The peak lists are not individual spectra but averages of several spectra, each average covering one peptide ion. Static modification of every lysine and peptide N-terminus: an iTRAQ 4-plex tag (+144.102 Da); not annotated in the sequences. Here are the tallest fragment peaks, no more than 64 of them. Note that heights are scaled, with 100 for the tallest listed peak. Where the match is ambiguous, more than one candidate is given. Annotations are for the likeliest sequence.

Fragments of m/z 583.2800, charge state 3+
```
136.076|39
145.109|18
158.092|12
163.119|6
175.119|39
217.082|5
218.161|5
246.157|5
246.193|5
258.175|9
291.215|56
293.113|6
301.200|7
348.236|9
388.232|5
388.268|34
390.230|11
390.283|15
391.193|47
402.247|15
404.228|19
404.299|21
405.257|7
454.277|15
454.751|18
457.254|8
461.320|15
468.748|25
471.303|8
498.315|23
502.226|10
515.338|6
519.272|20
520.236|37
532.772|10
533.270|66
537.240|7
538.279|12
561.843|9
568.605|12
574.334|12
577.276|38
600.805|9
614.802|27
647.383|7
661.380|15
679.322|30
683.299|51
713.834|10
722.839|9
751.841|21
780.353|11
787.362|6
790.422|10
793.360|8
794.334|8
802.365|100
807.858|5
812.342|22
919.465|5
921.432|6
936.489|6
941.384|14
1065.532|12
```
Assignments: 175.119: y1 +R, 391.193: y3 +SE, 520.236: y4 +E, 683.299: y5 +Y, 812.342: y6 +E, 941.384: y7 +E, 751.841: y11 2+, 246.157: b1 +T, 515.338: b3 +LR, 258.175: b3 2+, 404.228: b5 2+ +YE, 936.489: b6 +E, 468.748: b6 2+, 1065.532: b7 +E, 533.270: b7 2+, 614.802: b8 2+ +Y, 679.322: b9 2+ +E, 722.839: b10 2+ +S, 787.362: b11 2+ +E, 158.092: y1-NH3, 502.226: y4-H2O, 794.334: y6-H2O, 498.315: b3-NH3, 661.380: b4-NH3, 790.422: b5-NH3, 919.465: b6-NH3, 713.834: b10-H2O 2+, 218.161: a1, 577.276: precursor-H2O 3+, 217.082: internal-ES, 293.113: internal-YE, 136.076: imm Y, 145.109: whole tag
Hits: {"TLRYEEEYESER": 0.99}
Formula: C72[13C]3H114N19[15N]O28; Matched intensity: 57%

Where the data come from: The specimen is from Plasmodium falciparum. Method used for fragmentation: HCD.